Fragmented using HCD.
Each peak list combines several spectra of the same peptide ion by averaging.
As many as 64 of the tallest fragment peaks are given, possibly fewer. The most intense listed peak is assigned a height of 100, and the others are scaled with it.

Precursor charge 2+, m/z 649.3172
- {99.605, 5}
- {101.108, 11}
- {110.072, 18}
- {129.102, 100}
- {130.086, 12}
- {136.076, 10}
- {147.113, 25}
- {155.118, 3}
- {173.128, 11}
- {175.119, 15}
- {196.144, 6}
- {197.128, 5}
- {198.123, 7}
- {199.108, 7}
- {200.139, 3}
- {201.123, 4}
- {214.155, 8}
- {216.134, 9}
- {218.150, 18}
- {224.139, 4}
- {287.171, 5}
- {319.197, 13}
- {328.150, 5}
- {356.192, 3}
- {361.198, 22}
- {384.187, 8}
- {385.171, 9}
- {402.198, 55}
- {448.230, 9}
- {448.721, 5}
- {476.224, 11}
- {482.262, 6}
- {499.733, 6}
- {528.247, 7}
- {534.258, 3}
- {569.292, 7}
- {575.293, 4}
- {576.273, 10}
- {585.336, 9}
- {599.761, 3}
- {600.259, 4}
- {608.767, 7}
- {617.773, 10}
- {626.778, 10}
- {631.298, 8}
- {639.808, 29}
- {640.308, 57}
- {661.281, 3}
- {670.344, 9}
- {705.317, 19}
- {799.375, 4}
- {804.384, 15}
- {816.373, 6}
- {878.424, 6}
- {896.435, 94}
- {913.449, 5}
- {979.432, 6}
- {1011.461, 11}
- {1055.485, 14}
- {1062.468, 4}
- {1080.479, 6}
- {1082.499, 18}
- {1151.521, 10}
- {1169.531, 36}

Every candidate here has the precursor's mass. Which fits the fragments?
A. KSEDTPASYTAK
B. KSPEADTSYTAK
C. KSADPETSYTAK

Candidate C: KSADPETSYTAK. Matched b and y ions stand at 14 for A, 14 for B and 19 for C.

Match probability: 0.99
Peak labels: a1 (101.108); y1-H2O (129.102); y1-NH3 (130.086); Y immonium (136.076); y1 (147.113); b2-H2O (198.123); b2-NH3 (199.108); y2-H2O (200.139); y2-NH3 (201.123); b2 (216.134); y2 (218.150); b3 (287.171); y3 (319.197); int PET (328.150); b4-H2O (384.187); b4-NH3 (385.171); b4 (402.198); y8(2+) (448.721); y4 (482.262); y5 (569.292); precursor-H2O(2+) (640.308); y6 (670.344); y7 (799.375); b8 (816.373); y8-H2O (878.424); y8 (896.435); b9 (979.432); y9 (1011.461); b10-H2O (1062.468); b10 (1080.479); y10 (1082.499); b11 (1151.521); y11 (1169.531)